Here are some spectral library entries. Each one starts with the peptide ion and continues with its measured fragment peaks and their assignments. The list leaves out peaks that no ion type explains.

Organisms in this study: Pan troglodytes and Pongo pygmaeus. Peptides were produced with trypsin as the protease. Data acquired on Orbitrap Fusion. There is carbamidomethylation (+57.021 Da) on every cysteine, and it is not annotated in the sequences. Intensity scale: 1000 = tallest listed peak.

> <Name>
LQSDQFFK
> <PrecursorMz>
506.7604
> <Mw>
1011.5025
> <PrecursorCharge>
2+
          mz       Height          ion
--------------------------------------
     120.081           41   F immonium
     130.086           25       y1-NH3
     225.126           64       b2-NH3
     242.153          138           b2
     294.182          131           y2
     331.127          123      int QSD
     441.250          117           y3
     450.210           33        y7 2+
     478.193           66     int SDQF
     552.287           85       y4-NH3
     569.315           66           y4
     684.326           74           y5
     771.365         1000           y6
     881.408          107       y7-H2O
     882.402          177       y7-NH3
     899.427          230           y7
Certainty: almost certain